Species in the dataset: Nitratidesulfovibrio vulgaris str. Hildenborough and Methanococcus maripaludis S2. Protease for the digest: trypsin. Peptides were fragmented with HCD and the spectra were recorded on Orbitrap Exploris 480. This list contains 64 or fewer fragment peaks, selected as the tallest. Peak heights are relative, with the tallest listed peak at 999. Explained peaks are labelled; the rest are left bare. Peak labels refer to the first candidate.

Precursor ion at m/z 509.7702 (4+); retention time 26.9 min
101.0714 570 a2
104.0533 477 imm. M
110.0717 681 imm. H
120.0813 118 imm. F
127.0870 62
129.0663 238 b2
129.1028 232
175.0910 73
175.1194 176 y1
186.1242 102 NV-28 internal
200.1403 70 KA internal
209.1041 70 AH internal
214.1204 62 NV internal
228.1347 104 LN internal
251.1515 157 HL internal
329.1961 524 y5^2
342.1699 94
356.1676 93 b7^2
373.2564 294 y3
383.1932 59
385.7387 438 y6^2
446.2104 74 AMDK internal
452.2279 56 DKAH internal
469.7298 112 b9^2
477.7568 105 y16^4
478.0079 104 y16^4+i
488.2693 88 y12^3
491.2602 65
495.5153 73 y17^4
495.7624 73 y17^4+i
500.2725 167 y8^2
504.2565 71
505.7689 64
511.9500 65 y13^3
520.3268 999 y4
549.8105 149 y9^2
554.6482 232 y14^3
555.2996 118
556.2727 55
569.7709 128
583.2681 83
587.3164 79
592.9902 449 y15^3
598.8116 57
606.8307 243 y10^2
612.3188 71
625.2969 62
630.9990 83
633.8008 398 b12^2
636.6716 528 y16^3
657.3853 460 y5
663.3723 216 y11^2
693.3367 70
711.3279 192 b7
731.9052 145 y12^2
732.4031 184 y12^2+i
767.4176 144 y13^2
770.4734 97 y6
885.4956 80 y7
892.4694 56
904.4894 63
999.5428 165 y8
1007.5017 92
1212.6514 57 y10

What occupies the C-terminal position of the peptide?
Arginine (R).

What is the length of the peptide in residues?
Peptide length = 18 residues.

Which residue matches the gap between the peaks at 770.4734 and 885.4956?
A gap of 115.0222 fits aspartate (D), residue mass 115.0269.

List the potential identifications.
GAMDKAHLNVNDLHFVVR, almost certain, 99%